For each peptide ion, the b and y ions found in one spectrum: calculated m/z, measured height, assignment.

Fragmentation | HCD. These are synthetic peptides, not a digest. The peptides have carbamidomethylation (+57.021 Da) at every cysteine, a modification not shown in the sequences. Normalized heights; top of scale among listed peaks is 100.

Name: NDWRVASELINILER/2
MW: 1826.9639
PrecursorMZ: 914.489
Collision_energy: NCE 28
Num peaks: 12
175.119 5 y1
416.156 1 b3
572.258 1 b4
649.828 1 b11^2+
671.326 3 b5
706.370 1 b12^2+
799.954 100 y13^2+
870.541 2 y7
958.438 1 b8
1086.615 1 y9
1157.652 1 y10
1653.859 1 b14

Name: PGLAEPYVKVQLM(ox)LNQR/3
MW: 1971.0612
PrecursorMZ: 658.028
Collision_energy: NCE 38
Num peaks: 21
155.081 100 b2
175.119 31 y1
268.166 65 b3
303.178 7 y2
339.203 26 b4
417.220 12 y3
468.245 28 b5
530.305 19 y4
565.298 7 b6
573.327 9 y9^2+
622.861 6 y10^2+
677.340 13 y5
704.392 2 y11^2+
728.361 7 b7
752.919 14 y12^2+
790.424 16 y6
827.430 5 b8
918.483 32 y7
1017.551 32 y8
1145.646 19 y9
1244.714 5 y10

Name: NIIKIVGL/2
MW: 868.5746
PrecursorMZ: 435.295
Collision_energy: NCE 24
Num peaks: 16
132.102 6 y1
189.123 15 y2
228.134 30 b2
288.192 2 y3
321.731 1 y6^2+
341.218 4 b3
369.747 1 b7^2+
378.273 3 y7^2+
401.276 3 y4
469.313 1 b4
529.371 19 y5
582.397 4 b5
642.455 100 y6
681.466 8 b6
738.487 4 b7
755.539 2 y7

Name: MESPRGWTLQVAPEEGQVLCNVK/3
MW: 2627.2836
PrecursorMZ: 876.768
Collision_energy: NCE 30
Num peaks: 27
147.113 7 y1
246.181 3 y2
261.090 14 b2
348.122 3 b3
360.224 9 y3
473.216 7 b8^2+
520.255 26 y4
529.758 10 b9^2+
593.787 34 b10^2+
633.339 35 y5
636.816 57 y11^2+
643.322 8 b11^2+
672.335 11 y12^2+
732.407 22 y6
844.377 6 b7
860.466 5 y7
917.487 28 y8
945.425 19 b8
1046.530 28 y9
1058.509 35 b9
1175.573 12 y10
1186.567 38 b10
1272.625 100 y11
1285.636 16 b11
1343.662 19 y12
1356.673 46 b12
1442.731 7 y13

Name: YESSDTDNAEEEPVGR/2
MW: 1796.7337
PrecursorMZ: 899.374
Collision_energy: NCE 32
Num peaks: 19
175.119 10 y1
232.140 22 y2
293.113 51 b2
331.209 4 y3
380.145 9 b3
428.262 100 y4
467.177 2 b4
557.304 32 y5
582.204 4 b5
686.347 34 y6
815.389 45 y7
886.427 31 y8
1000.469 37 y9
1115.496 28 y10
1216.544 29 y11
1331.571 20 y12
1418.603 17 y13
1505.635 39 y14
1634.678 2 y15

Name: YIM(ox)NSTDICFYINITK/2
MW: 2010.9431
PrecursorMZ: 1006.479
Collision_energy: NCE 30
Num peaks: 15
147.113 9 y1
248.160 60 y2
277.155 49 b2
361.245 13 y3
424.190 60 b3
475.287 87 y4
588.372 44 y5
751.435 45 y6
898.503 39 y7
1058.534 100 y8
1171.618 43 y9
1286.645 37 y10
1387.693 41 y11
1474.725 16 y12
1588.768 38 y13